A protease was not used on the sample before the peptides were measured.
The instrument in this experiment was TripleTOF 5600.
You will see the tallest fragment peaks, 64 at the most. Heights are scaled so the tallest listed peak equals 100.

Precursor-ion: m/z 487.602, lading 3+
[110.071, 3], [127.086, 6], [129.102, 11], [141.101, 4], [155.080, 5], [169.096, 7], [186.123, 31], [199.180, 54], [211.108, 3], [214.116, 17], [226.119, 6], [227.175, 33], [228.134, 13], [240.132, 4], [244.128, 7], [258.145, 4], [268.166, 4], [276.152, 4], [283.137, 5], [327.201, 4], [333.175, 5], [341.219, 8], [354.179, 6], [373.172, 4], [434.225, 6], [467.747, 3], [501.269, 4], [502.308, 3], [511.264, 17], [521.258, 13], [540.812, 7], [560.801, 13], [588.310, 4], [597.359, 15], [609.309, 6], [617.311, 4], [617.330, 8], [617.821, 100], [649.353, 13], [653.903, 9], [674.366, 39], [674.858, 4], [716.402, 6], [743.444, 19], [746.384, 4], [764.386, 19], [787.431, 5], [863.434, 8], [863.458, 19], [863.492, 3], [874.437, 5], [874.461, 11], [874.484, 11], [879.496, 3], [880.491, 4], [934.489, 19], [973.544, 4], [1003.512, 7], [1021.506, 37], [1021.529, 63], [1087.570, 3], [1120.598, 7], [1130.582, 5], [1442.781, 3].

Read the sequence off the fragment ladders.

The precursor at m/z 487.602 with charge 3+ has a neutral mass of 1459.784 Da.

The y series is read from the C-terminus and starts from water plus a proton (19.018):
y2 276.152: +257.134 = tentatively A + W, or E + K, or R + T, order unknown
y3 333.175: +57.023 = G
y4 434.225: +101.050 = T
y5 521.258: +87.033 = S
y6 649.353: +128.095 = K
y7 764.386: +115.033 = D
y8 863.458: +99.072 = V
y9 934.489: +71.031 = A
y10 1021.506: +87.017 = S
From the last y ion to the whole peptide (MH+): 439.29 = a gap (residues unknown)

Take a proton (1.007) as the start and read the b series from the N-terminus:
b2 227.175: +226.168 = a mass that would fit L/I + L/I
b3 341.219: +114.044 = N

Given the precursor mass, the b ion at 341.219 and the y ion at 1021.506 break bonds that are 99.07 apart: V

Result: <gap 226.168>NVSAVDKSTG<gap 257.134>, incomplete where a mass is shown.

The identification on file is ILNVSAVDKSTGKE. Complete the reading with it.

Gap 226.168 -> IL (226.168)
Gap 257.134 -> KE (257.138)
Its calculated mass is 1459.788 Da, and the precursor gives 1459.784.

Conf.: 99%
Marked peaks: int(GK) at 186.123, a2 at 199.180, int(NV) at 214.116, b2 at 227.175, int(LN) at 228.134, int(DK) at 244.128, y2-H2O at 258.145, y2 at 276.152, int(LNV) at 327.201, y3 at 333.175, b3 at 341.219, int(SAVD) at 373.172, y4 at 434.225, y9 2+ at 467.747, y10 2+ at 511.264, y5 at 521.258, y11 2+ at 560.801, y12-NH3 2+ at 609.309, y12 2+ at 617.821, y6 at 649.353, y13 2+ at 674.366, y13 2+ 13C at 674.858, y7-H2O at 746.384, y7 at 764.386, y8 at 863.458, y9 at 934.489, y10-H2O at 1003.512, y10 at 1021.506, y11 at 1120.598